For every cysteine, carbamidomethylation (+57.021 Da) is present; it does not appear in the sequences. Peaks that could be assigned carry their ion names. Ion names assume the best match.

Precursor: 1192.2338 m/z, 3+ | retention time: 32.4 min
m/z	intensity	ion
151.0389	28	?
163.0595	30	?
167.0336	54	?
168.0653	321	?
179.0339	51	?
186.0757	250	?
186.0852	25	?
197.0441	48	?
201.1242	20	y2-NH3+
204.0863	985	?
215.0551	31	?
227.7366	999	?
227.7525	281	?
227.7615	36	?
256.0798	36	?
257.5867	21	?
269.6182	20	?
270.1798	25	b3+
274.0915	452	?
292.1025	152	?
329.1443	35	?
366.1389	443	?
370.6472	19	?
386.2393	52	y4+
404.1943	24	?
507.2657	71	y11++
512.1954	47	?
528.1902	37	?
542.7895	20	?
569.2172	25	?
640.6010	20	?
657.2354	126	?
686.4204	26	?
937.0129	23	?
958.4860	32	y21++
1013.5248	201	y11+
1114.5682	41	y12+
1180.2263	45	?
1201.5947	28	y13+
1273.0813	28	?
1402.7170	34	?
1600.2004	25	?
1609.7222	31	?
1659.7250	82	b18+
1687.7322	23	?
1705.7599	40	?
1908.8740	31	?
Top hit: VGIVEPSSATSGDSDDAAPSGSSVLSSTPPSASTSPAAK (prob. 60%)
Neutral mass: 3573.680 Da

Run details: Protein cleavage by trypsin. Fragment ions were generated by HCD.